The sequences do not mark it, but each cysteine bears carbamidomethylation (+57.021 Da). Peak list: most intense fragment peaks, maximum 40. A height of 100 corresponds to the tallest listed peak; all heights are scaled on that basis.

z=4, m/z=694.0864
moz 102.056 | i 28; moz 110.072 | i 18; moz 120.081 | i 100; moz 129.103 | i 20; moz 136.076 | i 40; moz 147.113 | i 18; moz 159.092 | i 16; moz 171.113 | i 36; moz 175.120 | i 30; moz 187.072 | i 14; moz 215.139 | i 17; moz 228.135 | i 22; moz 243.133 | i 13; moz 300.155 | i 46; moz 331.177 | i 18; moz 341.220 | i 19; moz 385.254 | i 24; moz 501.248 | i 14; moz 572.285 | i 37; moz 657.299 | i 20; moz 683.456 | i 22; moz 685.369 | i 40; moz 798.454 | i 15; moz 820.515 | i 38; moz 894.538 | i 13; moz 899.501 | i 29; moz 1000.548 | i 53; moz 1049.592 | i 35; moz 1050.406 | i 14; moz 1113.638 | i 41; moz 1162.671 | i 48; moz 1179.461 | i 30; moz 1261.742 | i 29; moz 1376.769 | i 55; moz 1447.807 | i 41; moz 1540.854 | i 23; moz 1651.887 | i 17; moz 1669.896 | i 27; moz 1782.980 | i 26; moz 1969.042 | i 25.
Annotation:
m/z 175.120: y1
m/z 385.254: y3
m/z 683.456: y6
m/z 820.515: y7
m/z 1049.592: y9
m/z 1162.671: y10
m/z 1261.742: y11
m/z 1376.769: y12
m/z 1447.807: y13
m/z 657.299: b5
m/z 1050.406: b8
m/z 1179.461: b9
m/z 171.113: internal-GL
m/z 187.072: internal-AD
m/z 228.135: internal-LN
m/z 102.056: immonium E
m/z 110.072: immonium H
m/z 120.081: immonium F
m/z 136.076: immonium Y
Top hit: DYQHLYDDEFADVLNDHGLKPLR (confident, 99%)
Molecular formula: C124H181N33O40; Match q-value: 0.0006; Species: Trypanosoma brucei; Measured neutral mass: 2772.316 Da; Residues the ladder does not order: D1-L5, Y6-D8, N15-D16, G18-K20, P21-L22

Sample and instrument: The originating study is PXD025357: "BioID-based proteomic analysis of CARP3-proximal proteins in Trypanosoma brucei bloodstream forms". Biological source: Trypanosoma brucei. enzyme=trypsin. Measured on Q Exactive. The peak lists were processed by MaxQuant, which moves fragments of known charge to their 1+ m/z.